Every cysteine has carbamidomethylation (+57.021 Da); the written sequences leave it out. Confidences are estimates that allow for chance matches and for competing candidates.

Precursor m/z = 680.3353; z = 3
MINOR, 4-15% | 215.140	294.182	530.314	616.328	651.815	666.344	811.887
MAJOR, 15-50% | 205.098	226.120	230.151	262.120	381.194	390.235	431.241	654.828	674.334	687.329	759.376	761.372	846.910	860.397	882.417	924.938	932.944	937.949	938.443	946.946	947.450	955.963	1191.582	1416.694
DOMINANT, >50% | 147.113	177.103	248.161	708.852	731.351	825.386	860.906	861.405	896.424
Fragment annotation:
mz,ion
147.11,y1 +K
248.16,y2 +T
390.24,y4 +AA
666.34,y6 +FE
654.83,y11++
616.33,b5
731.35,b6 +D
860.40,b7 +E
687.33,b11++
825.39,b13++ +FE
860.91,b14++ +A
896.42,b15++ +A
946.95,b16++ +T
230.15,y2-H2O
932.94,y16-H2O++
937.95,b16-H2O++
674.33,precursor-H2O+++
861.41,b14++ isotope
938.44,b16-H2O++ isotope
947.45,b16++ isotope
Top candidate: RQSMLDEIERDFEAATK
Confidence: near certain
PTMs: none; Monoisotopic mass: 2037.9790 Da; Precursor mass error: +2.5 ppm; Share of listed intensity explained: 62%

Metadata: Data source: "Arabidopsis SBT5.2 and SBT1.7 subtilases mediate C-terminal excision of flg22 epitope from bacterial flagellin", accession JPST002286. The sample: organism: Arabidopsis thaliana; strain: Columbia; material: submerged culture medium; genotype: wild type; medium: B5 liquid medium with 1% sucrose; extract: Lys-C/trypsin digest. Peptides were produced with trypsin as the protease. Acquired on Q Exactive with HCD.